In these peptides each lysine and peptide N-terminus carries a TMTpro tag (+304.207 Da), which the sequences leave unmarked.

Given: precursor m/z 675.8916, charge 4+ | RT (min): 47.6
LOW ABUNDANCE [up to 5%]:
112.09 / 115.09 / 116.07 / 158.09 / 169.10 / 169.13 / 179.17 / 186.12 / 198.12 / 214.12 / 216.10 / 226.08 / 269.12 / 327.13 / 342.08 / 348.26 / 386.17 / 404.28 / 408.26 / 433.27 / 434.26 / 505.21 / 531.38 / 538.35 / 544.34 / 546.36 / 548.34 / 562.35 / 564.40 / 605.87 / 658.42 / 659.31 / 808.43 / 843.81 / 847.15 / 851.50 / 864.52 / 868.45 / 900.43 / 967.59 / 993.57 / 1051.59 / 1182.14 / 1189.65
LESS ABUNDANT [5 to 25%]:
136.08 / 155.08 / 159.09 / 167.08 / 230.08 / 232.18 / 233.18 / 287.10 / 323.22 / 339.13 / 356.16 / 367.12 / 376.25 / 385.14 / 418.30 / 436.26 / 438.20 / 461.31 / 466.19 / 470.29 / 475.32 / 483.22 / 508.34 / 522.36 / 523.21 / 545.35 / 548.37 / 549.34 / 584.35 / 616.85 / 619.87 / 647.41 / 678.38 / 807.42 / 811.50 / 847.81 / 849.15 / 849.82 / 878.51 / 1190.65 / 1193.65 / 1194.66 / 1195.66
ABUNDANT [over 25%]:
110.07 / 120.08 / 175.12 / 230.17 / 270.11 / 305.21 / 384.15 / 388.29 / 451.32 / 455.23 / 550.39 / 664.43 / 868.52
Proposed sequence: MLEELNKQIEEQKR
How sure: strong, 90%
PTMs: only the fixed ones
Formula: C99[13C]21H205N25[15N]6O35S
Precursor mass error: -3.3 ppm
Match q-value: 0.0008
Protein's organism: Homo sapiens
Observed mass: 2699.537 Da
Order not fixed by the main ion series: L5-I9, E11-K13
Annotation:
ion	m/z
immonium R-NH3	112.09
y1-NH3	158.09
y1	175.12
tag ion	305.21
a1	408.26
b1	436.26
b2	549.34
b3	678.38
b4	807.42
y4	864.52
y5	993.57

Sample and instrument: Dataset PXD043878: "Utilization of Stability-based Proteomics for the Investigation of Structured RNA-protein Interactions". Material from Homo sapiens was analysed. The sample: strain: LNCaP; material: nuclear lysate. Proteolysis: trypsin. MS2 spectra: HCD, acquired on Orbitrap Exploris 480.